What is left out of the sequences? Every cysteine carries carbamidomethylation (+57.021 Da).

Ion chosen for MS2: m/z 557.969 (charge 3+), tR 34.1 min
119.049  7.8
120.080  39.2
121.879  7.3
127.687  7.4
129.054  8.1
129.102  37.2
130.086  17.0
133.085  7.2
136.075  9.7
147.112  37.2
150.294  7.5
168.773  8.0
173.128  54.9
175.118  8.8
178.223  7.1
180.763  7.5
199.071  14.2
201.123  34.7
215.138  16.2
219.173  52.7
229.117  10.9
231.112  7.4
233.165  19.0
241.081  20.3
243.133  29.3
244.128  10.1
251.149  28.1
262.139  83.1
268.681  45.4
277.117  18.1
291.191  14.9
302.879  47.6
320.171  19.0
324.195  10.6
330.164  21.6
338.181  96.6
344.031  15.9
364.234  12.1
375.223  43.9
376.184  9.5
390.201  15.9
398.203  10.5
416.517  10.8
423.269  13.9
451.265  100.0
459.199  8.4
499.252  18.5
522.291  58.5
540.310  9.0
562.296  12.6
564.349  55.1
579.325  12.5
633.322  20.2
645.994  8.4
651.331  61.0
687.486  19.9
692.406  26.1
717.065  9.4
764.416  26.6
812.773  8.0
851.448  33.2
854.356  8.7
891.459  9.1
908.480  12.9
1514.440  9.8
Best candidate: SLHLIQESLEFIDK (near certain, 99%)
Cleavages seen: 12 of 13
Order taken from the database: S1-L2
Peak assignments: 451.265 b(4), 338.181 b(3), 262.139 y(2), 651.331 y(5), 522.291 y(4), 564.349 b(5), 173.128 a(2), 375.223 y(3), 120.080 imm. F, 147.112 y(1), 129.102 y(1)-H2O, 201.123 b(2), 851.448 y(7), 243.133 internal LE, 251.149 internal LH, 764.416 y(6), 692.406 b(6), 330.164 internal ESL, 633.322 y(5)-H2O, 320.171 b(3)-H2O, 277.117 internal EF, 130.086 y(1)-NH3, 215.138 internal LE-CO, 390.201 internal LEF, 423.269 a(4), 908.480 b(8), 364.234 internal LHL, 229.117 internal ID, 244.128 y(2)-H2O, 376.184 internal FID, 891.459 b(8)-NH3

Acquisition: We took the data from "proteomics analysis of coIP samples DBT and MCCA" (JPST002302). Species of origin: Mus musculus. Conditions of this sample: genotype: wild type; treatment: anti-MCCA antibody pull-down. The protease here was trypsin. Setup: Q Exactive, HCD.